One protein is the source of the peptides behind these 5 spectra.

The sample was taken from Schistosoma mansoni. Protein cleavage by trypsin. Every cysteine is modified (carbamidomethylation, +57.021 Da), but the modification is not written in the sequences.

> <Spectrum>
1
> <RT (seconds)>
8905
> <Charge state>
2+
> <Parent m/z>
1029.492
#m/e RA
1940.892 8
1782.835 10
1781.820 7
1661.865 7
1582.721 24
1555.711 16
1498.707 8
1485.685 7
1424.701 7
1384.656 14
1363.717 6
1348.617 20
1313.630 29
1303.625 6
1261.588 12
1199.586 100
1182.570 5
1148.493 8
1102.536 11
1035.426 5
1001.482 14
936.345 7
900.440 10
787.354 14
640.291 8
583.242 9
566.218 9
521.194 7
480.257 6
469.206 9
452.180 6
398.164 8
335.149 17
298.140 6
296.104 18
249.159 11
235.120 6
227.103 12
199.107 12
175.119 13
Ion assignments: 1199.586 = y10+, 1313.630 = y11+, 1555.711 = y14+, 787.354 = y6+, 1384.656 = y12+, 1001.482 = y8+, 175.119 = y1+, 199.107 = internal-PT, 227.103 = internal-PE, 1102.536 = y9+, 249.159 = a2+, 900.440 = y7+, 1782.835 = y16+ isotope, 583.242 = internal-PEGNAN, 469.206 = internal-PEGNA, 398.164 = internal-PEGN, 1498.707 = y13+, 640.291 = y5+, 1781.820 = y16+, 480.257 = y4+, 1182.570 = y10-NH3+
Putative peptide: YIPEGNANPTTLFCFASR, probability 0.99
Apparently also in the isolation window: CYTCAFCSVPFNPHSLLVNEQDDCR (3+), giving 335.149 = y2+, 936.345 = y7+, 1148.493 = y9+, 1261.588 = y10+, 1348.617 = y11+, 1582.721 = y13+, 1940.892 = y16+

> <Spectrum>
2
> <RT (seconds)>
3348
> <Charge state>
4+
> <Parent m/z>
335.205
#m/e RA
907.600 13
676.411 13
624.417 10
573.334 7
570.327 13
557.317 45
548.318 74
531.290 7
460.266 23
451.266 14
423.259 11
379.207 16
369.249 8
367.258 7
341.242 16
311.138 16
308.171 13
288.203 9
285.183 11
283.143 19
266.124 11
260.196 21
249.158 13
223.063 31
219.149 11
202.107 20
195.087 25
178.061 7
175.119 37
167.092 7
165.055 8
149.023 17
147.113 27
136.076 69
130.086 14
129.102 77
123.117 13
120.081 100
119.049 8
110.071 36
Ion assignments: 548.318 = y4+, 136.076 = imm(Y), 175.119 = y1+, 110.071 = imm(H), 379.207 = b4+, 451.266 = y3+, 308.171 = internal-GHI, 676.411 = y5+, 266.124 = b3+, 288.203 = y2+, 531.290 = y4-NH3+
Putative peptide: AGHIALVKPYLR, probability 0.99

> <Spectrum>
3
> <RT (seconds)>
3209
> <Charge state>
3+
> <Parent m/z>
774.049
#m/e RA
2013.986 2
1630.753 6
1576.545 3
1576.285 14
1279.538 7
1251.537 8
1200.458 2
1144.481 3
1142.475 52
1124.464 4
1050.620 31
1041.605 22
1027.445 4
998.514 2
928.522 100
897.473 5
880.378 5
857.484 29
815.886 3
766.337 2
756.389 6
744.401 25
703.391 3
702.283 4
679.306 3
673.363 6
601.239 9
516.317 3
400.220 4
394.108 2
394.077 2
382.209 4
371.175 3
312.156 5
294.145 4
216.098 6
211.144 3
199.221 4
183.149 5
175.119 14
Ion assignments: 928.522 = y8+, 1142.475 = b10+, 857.484 = y7+, 744.401 = y6+, 1041.605 = y9+, 175.119 = y1+, 1251.537 = a11+, 1279.538 = b11+, 673.363 = y5+, 1630.753 = b15-NH3+, 312.156 = b3+, 880.378 = b8+, 1124.464 = b10-H2O+, 400.220 = y3-NH3+, 294.145 = b3-H2O+, 1027.445 = b9+, 815.886 = b15-NH3++, 679.306 = b6+, 766.337 = b7+
Putative peptide: (-17.03)-QSIETHSNFDHIALAQQLER, probability 0.99

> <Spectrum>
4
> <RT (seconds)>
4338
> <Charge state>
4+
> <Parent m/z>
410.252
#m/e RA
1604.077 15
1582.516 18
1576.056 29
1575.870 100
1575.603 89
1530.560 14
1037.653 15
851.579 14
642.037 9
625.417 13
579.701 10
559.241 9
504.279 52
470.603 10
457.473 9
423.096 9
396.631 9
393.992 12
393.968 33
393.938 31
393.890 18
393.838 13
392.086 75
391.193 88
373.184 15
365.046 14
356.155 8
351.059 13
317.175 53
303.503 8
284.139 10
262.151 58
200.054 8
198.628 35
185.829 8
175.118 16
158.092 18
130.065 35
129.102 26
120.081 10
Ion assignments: 391.193 = y3+, 262.151 = y2+, 504.279 = y4+, 158.092 = y1-NH3+, 175.118 = y1+, 373.184 = y3-H2O+, 851.579 = b7+, 625.417 = b5+
Putative peptide: NRLKLLLPWLESR, probability 0.99

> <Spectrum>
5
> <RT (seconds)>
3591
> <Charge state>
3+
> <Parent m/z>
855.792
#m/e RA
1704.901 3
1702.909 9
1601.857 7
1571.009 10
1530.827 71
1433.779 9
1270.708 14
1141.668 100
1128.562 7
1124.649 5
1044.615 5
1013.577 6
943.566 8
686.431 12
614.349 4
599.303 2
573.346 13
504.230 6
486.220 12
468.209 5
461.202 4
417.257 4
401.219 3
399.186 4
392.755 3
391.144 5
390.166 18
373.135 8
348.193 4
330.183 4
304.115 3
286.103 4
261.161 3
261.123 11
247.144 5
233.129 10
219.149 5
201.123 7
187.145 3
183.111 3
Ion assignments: 1141.668 = y11+, 1530.827 = y14+, 390.166 = internal-PYE, 1270.708 = y12+, 573.346 = y5+, 686.431 = y6+, 486.220 = b5-H2O+, 261.123 = internal-PY, 233.129 = internal-PY-CO, 1702.909 = y16+, 1433.779 = y13+, 943.566 = y9+, 201.123 = b2+, 1601.857 = y15+, 504.230 = b5+, 219.149 = internal-FV-CO, 1124.649 = y11-NH3+, 1044.615 = y10+, 391.144 = internal-SSDT, 247.144 = internal-FV, 330.183 = internal-FVT-H2O, 348.193 = internal-FVT, 461.202 = internal-APYE, 286.103 = internal-SDT-H2O, 417.257 = y3+, 304.115 = internal-SDT, 183.111 = b2-H2O+, 261.161 = internal-IF, 599.303 = b6-H2O+
Putative peptide: ISSDTIFVTAPYEPTSGIIGVNRK, probability 0.99

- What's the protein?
  Clathrin heavy chain (A0A3Q0KQD5).